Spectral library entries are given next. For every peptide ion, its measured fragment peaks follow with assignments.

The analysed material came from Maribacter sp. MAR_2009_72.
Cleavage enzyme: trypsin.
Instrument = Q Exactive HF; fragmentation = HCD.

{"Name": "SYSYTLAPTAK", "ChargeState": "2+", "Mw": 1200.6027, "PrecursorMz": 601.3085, "MZ": [958.560, 951.514, 901.545, 864.478, 802.476, 701.418, 689.393, 576.310, 501.275, 487.287, 477.241, 469.276, 467.258, 416.250, 399.198, 398.239, 382.172, 371.203, 354.177, 338.134, 320.124, 311.136, 300.130, 297.155, 274.186, 271.140, 251.103, 226.119, 223.107, 175.119, 173.128, 147.113, 136.076, 130.086, 129.102, 129.066, 101.071, 87.056, 86.097, 84.081], "height": [96, 219, 70, 109, 757, 237, 446, 317, 194, 161, 263, 130, 135, 391, 68, 63, 140, 104, 302, 73, 91, 77, 152, 85, 66, 83, 262, 116, 1000, 73, 60, 82, 205, 59, 211, 78, 62, 100, 231, 121], "ion": ["", "y9", "", "y8", "", "y7", "", "", "", "y5", "", "y5-H2O", "y9-H2O²⁺", "y4", "", "y4-H2O", "", "", "", "b3", "b3-H2O", "", "", "", "", "", "b2", "", "a2", "", "", "y1", "immonium Y", "y1-NH3", "y1-H2O", "", "", "", "immonium L/I", "immonium K-NH3"]}
Confidence: confident

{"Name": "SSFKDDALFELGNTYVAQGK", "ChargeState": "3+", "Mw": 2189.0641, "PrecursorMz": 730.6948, "MZ": [1179.600, 1140.522, 1138.541, 1050.558, 1033.536, 1011.477, 966.467, 939.494, 937.474, 920.450, 919.464, 918.465, 902.498, 902.009, 880.455, 864.410, 863.433, 846.392, 819.386, 766.409, 751.325, 718.350, 705.408, 690.347, 680.289, 665.362, 571.276, 543.277, 502.299, 415.182, 403.230, 332.194, 315.165, 314.182, 277.119, 249.124, 215.139, 204.134, 175.120, 171.113], "height": [95, 429, 117, 214, 111, 286, 137, 151, 781, 356, 220, 144, 146, 104, 264, 1000, 105, 101, 108, 197, 292, 169, 179, 221, 92, 381, 103, 182, 353, 90, 620, 206, 142, 108, 315, 95, 102, 328, 108, 103], "ion": ["y11", "b10", "", "y10", "y10-NH3", "b9", "", "", "y9", "y9-NH3", "y9-H2O", "", "", "", "y8", "b8", "y8-NH3", "b8-H2O", "", "y7", "b7", "", "", "", "b6", "y6", "", "", "y5", "internal DDAL", "y4", "y3", "y3-NH3", "y3-H2O", "internal FE", "internal FE-CO", "", "y2", "", "internal LG"]}
Confidence: confident

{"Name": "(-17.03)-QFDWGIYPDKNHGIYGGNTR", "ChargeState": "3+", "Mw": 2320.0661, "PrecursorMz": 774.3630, "MZ": [1428.698, 1088.522, 1005.576, 991.534, 974.480, 925.458, 884.529, 881.437, 872.930, 852.928, 837.421, 827.444, 796.384, 787.873, 787.381, 780.399, 771.342, 762.391, 730.305, 714.852, 706.343, 705.852, 667.315, 666.326, 650.318, 649.305, 617.235, 615.362, 608.812, 600.297, 560.214, 532.219, 504.251, 500.178, 487.745, 414.226, 374.135, 341.182, 175.119, 173.128], "height": [110, 204, 85, 77, 304, 78, 70, 491, 97, 91, 625, 217, 920, 193, 105, 188, 100, 83, 97, 1000, 205, 79, 616, 106, 81, 75, 887, 226, 265, 102, 297, 453, 264, 225, 76, 87, 127, 83, 72, 74], "ion": ["y13", "y10", "", "", "y9", "", "", "y16²⁺", "y16-NH3²⁺", "y15²⁺", "y8", "", "y14²⁺", "y14-NH3²⁺", "y14-H2O²⁺", "y7", "b13²⁺", "y7-H2O", "", "y13²⁺", "y13-NH3²⁺", "y13-H2O²⁺", "y6", "y12²⁺", "", "y6-H2O", "b5", "", "y11²⁺", "y11-NH3²⁺", "b4", "a4", "y5", "", "y9²⁺", "", "b3", "internal PDK", "y1", ""]}
Confidence: confident